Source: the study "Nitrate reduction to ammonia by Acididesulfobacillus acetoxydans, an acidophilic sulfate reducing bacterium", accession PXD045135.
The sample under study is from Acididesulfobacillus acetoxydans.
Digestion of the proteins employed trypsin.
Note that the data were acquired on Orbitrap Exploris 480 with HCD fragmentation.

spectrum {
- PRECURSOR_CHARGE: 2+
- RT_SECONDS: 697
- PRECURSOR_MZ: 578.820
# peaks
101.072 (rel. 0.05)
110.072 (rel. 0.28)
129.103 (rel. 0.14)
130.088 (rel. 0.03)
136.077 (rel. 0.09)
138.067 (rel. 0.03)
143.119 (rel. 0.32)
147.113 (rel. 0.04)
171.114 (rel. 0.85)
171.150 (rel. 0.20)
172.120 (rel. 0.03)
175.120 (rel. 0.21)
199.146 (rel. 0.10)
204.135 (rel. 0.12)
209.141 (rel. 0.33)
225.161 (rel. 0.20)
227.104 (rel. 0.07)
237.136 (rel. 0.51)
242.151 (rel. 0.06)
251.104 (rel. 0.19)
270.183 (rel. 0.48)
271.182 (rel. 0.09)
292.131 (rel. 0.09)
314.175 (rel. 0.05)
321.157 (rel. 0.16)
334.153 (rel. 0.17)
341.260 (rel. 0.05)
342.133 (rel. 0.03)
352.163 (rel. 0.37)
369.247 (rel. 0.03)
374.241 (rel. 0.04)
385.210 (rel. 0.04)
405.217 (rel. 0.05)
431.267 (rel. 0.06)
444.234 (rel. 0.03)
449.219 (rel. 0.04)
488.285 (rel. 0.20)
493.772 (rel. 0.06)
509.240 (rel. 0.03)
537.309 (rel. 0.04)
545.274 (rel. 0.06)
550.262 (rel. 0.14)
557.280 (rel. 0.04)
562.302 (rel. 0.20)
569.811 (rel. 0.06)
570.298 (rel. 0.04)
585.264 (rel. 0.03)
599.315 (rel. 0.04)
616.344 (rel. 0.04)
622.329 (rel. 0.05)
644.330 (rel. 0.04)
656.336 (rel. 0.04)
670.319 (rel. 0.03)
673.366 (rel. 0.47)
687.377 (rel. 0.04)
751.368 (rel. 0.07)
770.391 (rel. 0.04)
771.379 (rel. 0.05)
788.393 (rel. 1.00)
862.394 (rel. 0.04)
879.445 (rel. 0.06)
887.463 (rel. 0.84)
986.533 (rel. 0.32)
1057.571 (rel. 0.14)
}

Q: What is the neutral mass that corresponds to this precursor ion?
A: 1155.625 Da = 2 × (m/z − 1.00728).

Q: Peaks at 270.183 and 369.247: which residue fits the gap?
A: gap=99.064; residue=valine (V); residue mass=99.068

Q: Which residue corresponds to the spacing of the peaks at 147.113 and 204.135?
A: A difference of 57.022 is observed; it matches glycine (G), residue mass 57.021.

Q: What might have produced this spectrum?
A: VAVVDGQGGGIGK
Est. probability: 99%

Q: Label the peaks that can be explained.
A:
mz,ion
101.072,Imm-Q
129.103,y1-H2O
130.088,y1-NH3
143.119,a2
147.113,y1
171.114,b2
171.150,int. VV-CO
172.120,b2 13C
199.146,int. VV
204.135,y2
270.183,b3
314.175,int. VVD
369.247,b4
374.241,y4
385.210,int. AVVD
431.267,y5
444.234,y10²⁺
488.285,y6
493.772,y11²⁺
569.811,precursor-H2O²⁺
599.315,y7-NH3
616.344,y7
656.336,y8-NH3
673.366,y8
770.391,y9-H2O
788.393,y9
887.463,y10
986.533,y11
1057.571,y12

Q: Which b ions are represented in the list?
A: b2, b3 and b4.

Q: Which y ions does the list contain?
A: y1, y2, y4, y5, y6, y7, y8, y9, y10, y11 and y12.